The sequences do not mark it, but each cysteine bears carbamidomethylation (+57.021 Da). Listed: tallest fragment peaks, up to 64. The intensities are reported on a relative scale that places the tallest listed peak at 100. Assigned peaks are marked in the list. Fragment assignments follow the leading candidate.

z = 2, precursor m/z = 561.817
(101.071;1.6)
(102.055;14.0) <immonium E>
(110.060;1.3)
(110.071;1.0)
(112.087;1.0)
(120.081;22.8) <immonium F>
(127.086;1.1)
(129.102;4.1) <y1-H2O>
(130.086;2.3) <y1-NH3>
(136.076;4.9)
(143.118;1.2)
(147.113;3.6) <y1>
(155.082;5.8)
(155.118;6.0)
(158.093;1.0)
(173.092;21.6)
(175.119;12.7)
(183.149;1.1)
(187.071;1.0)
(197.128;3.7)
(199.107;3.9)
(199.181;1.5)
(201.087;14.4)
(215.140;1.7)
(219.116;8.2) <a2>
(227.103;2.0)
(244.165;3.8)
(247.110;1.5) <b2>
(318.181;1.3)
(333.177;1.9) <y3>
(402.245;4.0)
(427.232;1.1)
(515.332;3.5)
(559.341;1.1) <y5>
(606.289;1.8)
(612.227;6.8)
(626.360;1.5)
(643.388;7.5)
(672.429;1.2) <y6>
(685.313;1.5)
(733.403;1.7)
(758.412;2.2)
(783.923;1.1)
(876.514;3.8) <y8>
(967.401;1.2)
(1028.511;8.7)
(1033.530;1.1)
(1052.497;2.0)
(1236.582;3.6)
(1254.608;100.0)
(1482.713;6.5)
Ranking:
1. M[Oxidation]VGFLLLGEK, probability 90%
Mods: oxidation on M1; Calculated monoisotopic mass: 1121.6155 Da; Explained intensity: 21%; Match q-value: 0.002; Residues whose order the peaks leave open: M1-V2, G3-F4, G8-E9

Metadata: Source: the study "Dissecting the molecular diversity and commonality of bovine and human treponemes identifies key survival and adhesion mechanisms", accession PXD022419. Recorded for this sample: organism: Treponema pedis; material: cell pellet. For digestion, trypsin was used. Source instrument: Q Exactive.